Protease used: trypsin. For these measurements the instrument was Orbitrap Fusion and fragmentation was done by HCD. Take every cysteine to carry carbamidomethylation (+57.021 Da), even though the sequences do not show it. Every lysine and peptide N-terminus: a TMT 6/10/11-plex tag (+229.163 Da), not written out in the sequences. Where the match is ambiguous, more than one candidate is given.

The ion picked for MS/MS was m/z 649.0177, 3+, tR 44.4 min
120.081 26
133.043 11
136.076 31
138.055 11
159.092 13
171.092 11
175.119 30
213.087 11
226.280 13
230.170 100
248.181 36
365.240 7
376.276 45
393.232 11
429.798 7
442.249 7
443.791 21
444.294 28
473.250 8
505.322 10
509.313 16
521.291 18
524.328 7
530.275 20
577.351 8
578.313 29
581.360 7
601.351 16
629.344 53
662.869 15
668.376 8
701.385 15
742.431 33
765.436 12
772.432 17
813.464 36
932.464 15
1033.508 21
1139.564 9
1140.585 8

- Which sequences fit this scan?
  QDGVLAVTCAQEGVIR
Conf.: very strong, 99%

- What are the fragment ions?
  133.043: Imm-C(cam) | 175.119: y1 | 230.170: intact tag | 444.294: y4 | 473.250: b2 | 530.275: b3 | 601.351: a4 | 629.344: b4 | 701.385: y6 | 742.431: b5 | 772.432: y7 | 813.464: b6 | 932.464: y8 | 1033.508: y9

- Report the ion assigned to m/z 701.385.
  Ion y6 is the peak at m/z 701.385: the last 6 residues (QEGVIR), charge 1+.